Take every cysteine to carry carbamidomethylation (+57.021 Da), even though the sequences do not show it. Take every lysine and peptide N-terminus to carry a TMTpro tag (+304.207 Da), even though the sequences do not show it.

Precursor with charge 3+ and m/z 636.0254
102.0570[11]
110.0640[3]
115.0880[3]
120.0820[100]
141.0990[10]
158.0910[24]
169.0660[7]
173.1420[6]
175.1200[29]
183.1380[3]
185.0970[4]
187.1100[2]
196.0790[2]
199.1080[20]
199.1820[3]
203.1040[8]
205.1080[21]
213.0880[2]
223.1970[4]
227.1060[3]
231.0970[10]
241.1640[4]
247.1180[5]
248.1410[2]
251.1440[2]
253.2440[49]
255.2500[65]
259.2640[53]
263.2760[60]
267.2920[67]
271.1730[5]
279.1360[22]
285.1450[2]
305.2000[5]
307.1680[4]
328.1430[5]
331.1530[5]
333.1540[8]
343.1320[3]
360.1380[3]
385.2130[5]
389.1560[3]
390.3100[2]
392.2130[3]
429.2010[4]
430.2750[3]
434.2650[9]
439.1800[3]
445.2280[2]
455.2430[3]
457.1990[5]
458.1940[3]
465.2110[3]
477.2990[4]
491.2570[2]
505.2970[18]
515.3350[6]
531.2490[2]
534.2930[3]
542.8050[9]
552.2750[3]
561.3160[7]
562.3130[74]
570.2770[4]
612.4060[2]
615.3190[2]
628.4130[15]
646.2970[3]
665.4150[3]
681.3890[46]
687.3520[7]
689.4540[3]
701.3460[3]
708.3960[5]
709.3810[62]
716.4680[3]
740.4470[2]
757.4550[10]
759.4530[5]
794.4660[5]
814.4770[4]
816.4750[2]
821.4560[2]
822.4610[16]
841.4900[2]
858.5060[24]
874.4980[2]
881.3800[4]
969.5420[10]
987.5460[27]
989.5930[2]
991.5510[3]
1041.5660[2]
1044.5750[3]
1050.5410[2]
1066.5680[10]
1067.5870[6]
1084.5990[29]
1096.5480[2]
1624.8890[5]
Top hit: EAGFLPETELLNLR, probability 0.99
Modifications: only the fixed ones; Elemental formula: C80[13C]7H141N19[15N]2O26; Calculated monoisotopic mass: 1905.0532 Da; Error: +0.6 ppm; Intensity explained: 49%; Backbone bonds with an ion: 11 of 13; From protein: Transketolase (Tkt, G3GUU5); Protein positions: 88-101; Species: Cricetulus griseus; Precursor neutral mass: 1905.054 Da; Termini: one end was not made by the enzyme; Order not fixed by the main ion series: L11-L13
Fragment ions: 175.12 [y1]; 515.34 [y4]; 628.41 [y5]; 757.46 [y6]; 858.51 [y7]; 987.55 [y8]; 1084.60 [y9]; 542.81 [y9 2+]; 434.27 [b1]; 505.30 [b2]; 562.31 [b3]; 709.38 [b4]; 822.46 [b5]; 158.09 [y1-NH3]; 271.17 [y2-NH3]; 385.21 [y3-NH3]; 841.49 [y7-NH3]; 969.54 [y8-H2O]; 1066.57 [y9-H2O]; 1067.59 [y9-NH3]; 534.29 [y9-NH3 2+]; 477.30 [a2]; 681.39 [a4]; 203.10 [internal-ET-CO]; 213.09 [internal-ET-H2O]; 231.10 [internal-ET]; 360.14 [internal-ETE]; 570.28 [internal-PETEL]; 120.08 [imm F]

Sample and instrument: The analysed material came from Cricetulus griseus. Recorded for this sample: run type: fraction series; strain: CHO-K1 GS; material: cells; extract: tryptic peptides, high pH reversed-phase fraction; fraction: fraction 2. Proteins were digested with trypsin. The measurements were made on timsTOF Pro.